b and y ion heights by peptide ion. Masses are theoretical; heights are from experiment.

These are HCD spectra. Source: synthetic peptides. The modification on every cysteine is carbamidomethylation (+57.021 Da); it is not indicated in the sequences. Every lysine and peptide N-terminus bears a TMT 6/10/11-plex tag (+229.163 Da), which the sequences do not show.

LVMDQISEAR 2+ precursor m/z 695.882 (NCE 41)
mass 1145.6074 | h 2 | ion b8
mass 1048.5092 | h 20 | ion y9
mass 1016.5648 | h 6 | ion b7
mass 949.4407 | h 16 | ion y8
mass 929.5328 | h 10 | ion b6
mass 818.4003 | h 11 | ion y7
mass 816.4487 | h 57 | ion b5
mass 703.3734 | h 79 | ion y6
mass 688.3901 | h 100 | ion b4
mass 575.3148 | h 9 | ion y5
mass 573.3632 | h 32 | ion b3
mass 462.2307 | h 13 | ion y4
mass 442.3227 | h 63 | ion b2
mass 375.1987 | h 7 | ion y3
mass 343.2543 | h 86 | ion b1
mass 246.1561 | h 96 | ion y2
mass 175.1190 | h 81 | ion y1

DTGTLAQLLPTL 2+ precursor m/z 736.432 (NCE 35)
mass 1142.6619 | h 27 | ion b9
mass 1029.5778 | h 58 | ion b8
mass 916.4937 | h 100 | ion b7
mass 788.4351 | h 39 | ion b6
mass 717.3980 | h 56 | ion b5
mass 604.3140 | h 29 | ion b4
mass 443.2864 | h 4 | ion y4
mass 345.1971 | h 7 | ion b1
mass 330.2024 | h 100 | ion y3
mass 233.1496 | h 31 | ion y2
mass 132.1019 | h 3 | ion y1

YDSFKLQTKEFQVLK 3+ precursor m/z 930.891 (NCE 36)
mass 1340.7615 | h 5 | ion b7
mass 1208.1982 | h 5 | ion b14(2+)
mass 1199.7192 | h 6 | ion y14(2+)
mass 1151.6561 | h 11 | ion b13(2+)
mass 1142.2058 | h 19 | ion y13(2+)
mass 1102.1219 | h 18 | ion b12(2+)
mass 1099.6188 | h 7 | ion b5
mass 1038.0927 | h 11 | ion b11(2+)
mass 992.5978 | h 8 | ion y6
mass 964.5585 | h 19 | ion b10(2+)
mass 900.0372 | h 16 | ion b9(2+)
mass 863.5552 | h 17 | ion y5
mass 846.5267 | h 6 | ion y10(2+)
mass 789.9846 | h 10 | ion y9(2+)
mass 725.9553 | h 8 | ion y8(2+)
mass 716.4868 | h 14 | ion y4
mass 675.4315 | h 8 | ion y7(2+)
mass 670.8843 | h 10 | ion b7(2+)
mass 606.8551 | h 5 | ion b6(2+)
mass 595.2925 | h 11 | ion b3
mass 588.4282 | h 20 | ion y3
mass 550.3130 | h 10 | ion b5(2+)
mass 508.2605 | h 44 | ion b2
mass 489.3598 | h 36 | ion y2
mass 393.2336 | h 14 | ion b1
mass 376.2757 | h 100 | ion y1

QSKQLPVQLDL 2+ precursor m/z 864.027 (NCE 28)
mass 1043.6614 | h 18 | ion b5
mass 930.5773 | h 6 | ion b4
mass 798.4797 | h 100 | ion b10(2+)
mass 740.9662 | h 59 | ion b9(2+)
mass 684.4242 | h 82 | ion b8(2+)
mass 620.3949 | h 29 | ion b7(2+)
mass 522.3343 | h 29 | ion b5(2+)

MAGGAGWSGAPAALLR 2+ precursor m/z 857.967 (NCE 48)
mass 1354.7227 | h 7 | ion y15
mass 1283.6855 | h 4 | ion y14
mass 1098.6055 | h 6 | ion y11
mass 1075.5193 | h 10 | ion b10
mass 1041.5840 | h 4 | ion y10
mass 1004.4821 | h 19 | ion b9
mass 947.4606 | h 12 | ion b8
mass 860.4286 | h 14 | ion b7
mass 855.5047 | h 11 | ion y9
mass 768.4727 | h 10 | ion y8
mass 711.4512 | h 6 | ion y7
mass 674.3493 | h 75 | ion b6
mass 640.4141 | h 18 | ion y6
mass 617.3278 | h 37 | ion b5
mass 546.2907 | h 50 | ion b4
mass 489.2693 | h 29 | ion b3
mass 472.3242 | h 9 | ion y4
mass 432.2478 | h 37 | ion b2
mass 401.2871 | h 8 | ion y3
mass 361.2107 | h 86 | ion b1
mass 288.2030 | h 12 | ion y2
mass 175.1190 | h 100 | ion y1

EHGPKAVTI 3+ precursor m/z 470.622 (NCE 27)
mass 914.5872 | h 3 | ion y7
mass 857.5658 | h 3 | ion y6
mass 639.8821 | h 18 | ion b8(2+)
mass 589.3583 | h 100 | ion b7(2+)
mass 553.2932 | h 13 | ion b3
mass 539.8241 | h 39 | ion b6(2+)
mass 526.3267 | h 5 | ion y8(2+)
mass 504.3055 | h 29 | ion b5(2+)
mass 496.2717 | h 47 | ion b2
mass 457.7972 | h 18 | ion y7(2+)
mass 429.2865 | h 5 | ion y6(2+)
mass 359.2128 | h 8 | ion b1
mass 277.1502 | h 18 | ion b3(2+)
mass 248.6395 | h 13 | ion b2(2+)
mass 233.1496 | h 53 | ion y2
mass 132.1019 | h 8 | ion y1

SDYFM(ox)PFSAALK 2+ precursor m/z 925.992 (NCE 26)
mass 1475.7078 | h 2 | ion b11
mass 1419.7544 | h 7 | ion y10
mass 1362.6238 | h 3 | ion b10
mass 1291.5867 | h 3 | ion b9
mass 1256.6910 | h 3 | ion y9
mass 1220.5496 | h 2 | ion b8
mass 1133.5175 | h 4 | ion b7
mass 1109.6227 | h 6 | ion y8
mass 962.5872 | h 77 | ion y7
mass 889.3963 | h 51 | ion b5
mass 865.5345 | h 5 | ion y6
mass 742.3609 | h 38 | ion b4
mass 718.4661 | h 19 | ion y5
mass 631.4340 | h 19 | ion y4
mass 595.2925 | h 31 | ion b3
mass 560.3969 | h 27 | ion y3
mass 489.3598 | h 31 | ion y2
mass 432.2292 | h 100 | ion b2
mass 376.2757 | h 64 | ion y1
mass 317.2022 | h 17 | ion b1

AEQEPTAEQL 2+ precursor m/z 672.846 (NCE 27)
mass 1213.5898 | h 3 | ion b9
mass 1085.5312 | h 63 | ion b8
mass 956.4886 | h 60 | ion b7
mass 885.4515 | h 42 | ion b6
mass 784.4039 | h 3 | ion b5
mass 687.3511 | h 100 | ion b4
mass 658.3406 | h 14 | ion y6
mass 558.3085 | h 11 | ion b3
mass 460.2402 | h 4 | ion y4
mass 430.2499 | h 4 | ion b2
mass 389.2031 | h 8 | ion y3
mass 301.2073 | h 2 | ion b1
mass 260.1605 | h 32 | ion y2
mass 132.1019 | h 3 | ion y1

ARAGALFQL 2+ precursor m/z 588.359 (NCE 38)
mass 1044.6152 | h 3 | ion b8
mass 916.5566 | h 28 | ion b7
mass 875.5098 | h 2 | ion y8
mass 769.4882 | h 33 | ion b6
mass 656.4041 | h 15 | ion b5
mass 585.3670 | h 3 | ion b4
mass 528.3455 | h 1 | ion b3
mass 522.8112 | h 100 | ion b8(2+)
mass 458.7820 | h 75 | ion b7(2+)
mass 457.3084 | h 5 | ion b2
mass 407.2289 | h 5 | ion y3
mass 385.2477 | h 51 | ion b6(2+)
mass 328.7057 | h 20 | ion b5(2+)
mass 301.2073 | h 4 | ion b1
mass 293.1871 | h 4 | ion b4(2+)
mass 260.1605 | h 16 | ion y2
mass 132.1019 | h 15 | ion y1

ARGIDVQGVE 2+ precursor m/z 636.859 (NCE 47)
mass 1026.5894 | h 3 | ion b8
mass 969.5679 | h 2 | ion b7
mass 841.5093 | h 7 | ion b6
mass 742.4409 | h 39 | ion b5
mass 627.4139 | h 4 | ion b4
mass 513.7983 | h 7 | ion b8(2+)
mass 485.2876 | h 13 | ion b7(2+)
mass 457.3084 | h 3 | ion b2
mass 421.2583 | h 4 | ion b6(2+)
mass 371.7241 | h 100 | ion b5(2+)
mass 301.2073 | h 6 | ion b1
mass 247.1288 | h 3 | ion y2
mass 148.0604 | h 17 | ion y1

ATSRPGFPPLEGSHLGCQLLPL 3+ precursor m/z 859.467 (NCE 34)
mass 1382.7629 | h 12 | ion b11
mass 1174.6228 | h 12 | ion b20(2+)
mass 1118.0807 | h 23 | ion b19(2+)
mass 1061.5387 | h 33 | ion b18(2+)
mass 997.5094 | h 13 | ion b17(2+)
mass 946.5308 | h 13 | ion b7
mass 917.4941 | h 13 | ion b16(2+)
mass 889.4689 | h 19 | ion y16(2+)
mass 888.9833 | h 19 | ion b15(2+)
mass 832.4413 | h 98 | ion b14(2+)
mass 763.9119 | h 87 | ion b13(2+)
mass 720.3959 | h 19 | ion b12(2+)
mass 691.8851 | h 19 | ion b11(2+)
mass 645.3881 | h 10 | ion b4
mass 627.3638 | h 15 | ion b10(2+)
mass 473.7690 | h 19 | ion b7(2+)
mass 342.2387 | h 6 | ion y3
mass 323.1977 | h 10 | ion b4(2+)
mass 229.1547 | h 100 | ion y2

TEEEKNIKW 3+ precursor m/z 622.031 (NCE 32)
mass 1302.7306 | h 13 | ion b7
mass 830.4979 | h 7 | ion b8(2+)
mass 789.4821 | h 37 | ion y4
mass 767.4375 | h 75 | ion y8(2+)
mass 718.3456 | h 48 | ion b4
mass 702.9162 | h 73 | ion y7(2+)
mass 675.4391 | h 30 | ion y3
mass 651.8689 | h 73 | ion b7(2+)
mass 638.3949 | h 100 | ion y6(2+)
mass 595.3269 | h 64 | ion b6(2+)
mass 589.3031 | h 45 | ion b3
mass 573.8736 | h 82 | ion y5(2+)
mass 562.3550 | h 78 | ion y2
mass 538.3054 | h 39 | ion b5(2+)
mass 460.2605 | h 43 | ion b2
mass 331.2179 | h 25 | ion b1

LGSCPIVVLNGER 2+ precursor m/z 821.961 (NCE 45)
mass 1300.6678 | h 5 | ion y12
mass 1243.6464 | h 2 | ion y11
mass 1156.6143 | h 3 | ion y10
mass 1055.6121 | h 2 | ion b8
mass 996.5837 | h 12 | ion y9
mass 956.5436 | h 12 | ion b7
mass 899.5309 | h 3 | ion y8
mass 857.4752 | h 33 | ion b6
mass 786.4468 | h 9 | ion y7
mass 744.3912 | h 10 | ion b5
mass 687.3784 | h 10 | ion y6
mass 647.3384 | h 100 | ion b4
mass 588.3100 | h 11 | ion y5
mass 487.3078 | h 31 | ion b3
mass 475.2259 | h 9 | ion y4
mass 400.2757 | h 32 | ion b2
mass 361.1830 | h 16 | ion y3
mass 343.2543 | h 38 | ion b1
mass 304.1616 | h 4 | ion y2
mass 175.1190 | h 69 | ion y1

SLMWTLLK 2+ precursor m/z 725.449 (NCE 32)
mass 1133.6954 | h 17 | ion y7
mass 1074.6219 | h 23 | ion b7
mass 1020.6113 | h 33 | ion y6
mass 961.5378 | h 33 | ion b6
mass 889.5709 | h 65 | ion y5
mass 848.4538 | h 40 | ion b5
mass 747.4061 | h 45 | ion b4
mass 703.4915 | h 72 | ion y4
mass 602.4438 | h 44 | ion y3
mass 561.3268 | h 100 | ion b3
mass 489.3598 | h 57 | ion y2
mass 430.2863 | h 77 | ion b2
mass 376.2757 | h 99 | ion y1
mass 317.2022 | h 56 | ion b1